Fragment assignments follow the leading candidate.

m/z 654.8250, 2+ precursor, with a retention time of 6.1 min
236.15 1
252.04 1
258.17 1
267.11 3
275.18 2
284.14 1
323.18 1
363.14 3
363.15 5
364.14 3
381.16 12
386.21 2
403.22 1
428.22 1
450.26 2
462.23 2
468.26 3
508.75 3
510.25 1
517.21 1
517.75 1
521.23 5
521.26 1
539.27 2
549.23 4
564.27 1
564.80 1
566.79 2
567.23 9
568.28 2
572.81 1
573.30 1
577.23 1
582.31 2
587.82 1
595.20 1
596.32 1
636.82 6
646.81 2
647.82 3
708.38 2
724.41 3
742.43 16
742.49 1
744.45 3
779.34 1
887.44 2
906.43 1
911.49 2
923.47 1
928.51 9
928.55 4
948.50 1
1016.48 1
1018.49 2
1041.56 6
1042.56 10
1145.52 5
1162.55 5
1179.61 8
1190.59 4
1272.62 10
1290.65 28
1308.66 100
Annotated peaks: 742.43 = y6 | 928.51 = y7 +W | 1042.56 = y8 +N | 1179.61 = y9 +H | 267.11 = b2 +EH | 381.16 = b3 +N | 567.23 = b4 +W | 906.43 = b7 +PNK | 517.75 = b8++ +Q | 1162.55 = b9 +Q | 386.21 = y3-NH3 | 911.49 = y7-NH3 | 363.14 = b3-H2O | 549.23 = b4-H2O | 1016.48 = b8-H2O | 508.75 = b8-H2O++ | 1145.52 = b9-NH3 | 1308.66 = p | 468.26 = internal-PNKQ
Candidate peptides:
1) EHNWPNKQQK 99%
Mods: none
Molecular formula: C57H85N19O17
Theoretical neutral mass: 1307.6371 Da
Precursor mass error: -1.2 ppm
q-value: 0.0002

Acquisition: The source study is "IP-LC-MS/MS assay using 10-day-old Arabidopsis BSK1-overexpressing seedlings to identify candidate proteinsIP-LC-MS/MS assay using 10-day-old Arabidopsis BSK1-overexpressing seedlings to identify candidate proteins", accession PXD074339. Species: Arabidopsis thaliana. Experimental condition: material: seedlings; time: 10 days; extract: anti-GFP immunoprecipitation. The protease used was trypsin. Spectra were recorded on timsTOF Pro using CID fragmentation.